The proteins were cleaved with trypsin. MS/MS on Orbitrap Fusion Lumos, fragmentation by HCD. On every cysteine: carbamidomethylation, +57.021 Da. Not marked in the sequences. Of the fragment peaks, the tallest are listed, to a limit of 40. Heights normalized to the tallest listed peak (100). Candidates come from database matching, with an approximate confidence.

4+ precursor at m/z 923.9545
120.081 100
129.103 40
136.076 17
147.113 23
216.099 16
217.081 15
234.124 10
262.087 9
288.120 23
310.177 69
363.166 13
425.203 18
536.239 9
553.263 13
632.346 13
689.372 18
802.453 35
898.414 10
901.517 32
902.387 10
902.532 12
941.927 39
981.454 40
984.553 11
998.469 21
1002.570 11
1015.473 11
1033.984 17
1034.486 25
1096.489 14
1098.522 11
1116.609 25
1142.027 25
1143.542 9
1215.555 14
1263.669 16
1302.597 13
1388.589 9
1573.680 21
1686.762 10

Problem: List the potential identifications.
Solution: KVSLTCLVTNFFSEAISVEWERN[Deamidated]GELEQDYK
Assignment confidence: 0.95

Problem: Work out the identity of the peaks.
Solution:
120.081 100 immonium F
129.103 40 y1-H2O
136.076 17 immonium Y
147.113 23 y1
216.099 16 TN internal
217.081 15 SE internal
234.124 10 ?
262.087 9 TC internal
288.120 23 SEA internal
310.177 69 y2
363.166 13 TNF internal
425.203 18 y3
536.239 9 y4-NH3
553.263 13 y4
632.346 13 b11^2+
689.372 18 b6
802.453 35 b7
898.414 10 y14^2+
901.517 32 b8
902.387 10 ?
902.532 12 ?
941.927 39 y15^2+
981.454 40 y8
984.553 11 b9-H2O
998.469 21 y16^2+
1002.570 11 b9
1015.473 11 ?
1033.984 17 y17^2+
1034.486 25 y17^2+ isotope
1096.489 14 y9
1098.522 11 y18^2+
1116.609 25 b10
1142.027 25 y19^2+
1143.542 9 ?
1215.555 14 y20^2+
1263.669 16 b11
1302.597 13 ?
1388.589 9 ?
1573.680 21 ?
1686.762 10 ?